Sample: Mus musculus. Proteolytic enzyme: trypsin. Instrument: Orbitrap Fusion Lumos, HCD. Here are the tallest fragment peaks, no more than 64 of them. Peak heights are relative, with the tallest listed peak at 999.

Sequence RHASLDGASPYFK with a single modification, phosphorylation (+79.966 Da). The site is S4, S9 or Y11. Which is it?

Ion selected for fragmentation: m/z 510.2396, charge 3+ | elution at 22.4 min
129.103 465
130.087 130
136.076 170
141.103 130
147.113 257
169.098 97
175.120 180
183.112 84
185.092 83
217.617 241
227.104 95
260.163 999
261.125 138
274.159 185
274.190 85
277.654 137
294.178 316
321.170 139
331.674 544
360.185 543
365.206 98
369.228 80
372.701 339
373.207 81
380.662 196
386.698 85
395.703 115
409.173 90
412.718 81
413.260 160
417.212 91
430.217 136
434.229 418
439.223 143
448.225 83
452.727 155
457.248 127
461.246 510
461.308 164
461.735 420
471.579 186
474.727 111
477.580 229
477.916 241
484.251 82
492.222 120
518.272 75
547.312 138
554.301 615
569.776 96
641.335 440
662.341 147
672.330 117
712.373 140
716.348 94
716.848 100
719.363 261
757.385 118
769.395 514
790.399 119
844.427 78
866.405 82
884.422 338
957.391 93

y5 at 641.335, y7 at 769.395 and y8 at 884.422 can be matched with the modification on S4, but not with it on S9. When tested against y4 at 554.301, y5 at 641.335 and y7 at 769.395, the placement at S4 holds and the placement at Y11 does not. The site of modification is S4; the peptide is RHAS(+79.97)LDGASPYFK.

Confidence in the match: 99%
What each peak is: 147.113 is y1; 457.248 is y3; 554.301 is y4; 277.654 is y4++; 641.335 is y5; 321.170 is y5++; 712.373 is y6; 769.395 is y7; 884.422 is y8; 365.206 is b3; 380.662 is b6++; 409.173 is b7++; 129.103 is y1-H2O; 130.087 is y1-NH3; 866.405 is y8-H2O; 434.229 is b4-H3PO4; 217.617 is b4-H3PO4++; 547.312 is b5-H3PO4; 274.159 is b5-H3PO4++; 662.341 is b6-H3PO4; 331.674 is b6-H3PO4++; 719.363 is b7-H3PO4; 360.185 is b7-H3PO4++; 790.399 is b8-H3PO4; 395.703 is b8-H3PO4++; 957.391 is b9-H2O; 439.223 is b9-H3PO4++; 477.580 is parent-H3PO4+++; 185.092 is SP internal; 261.125 is PY internal; 136.076 is Imm-Y; 477.916 is parent-H3PO4+++ isotope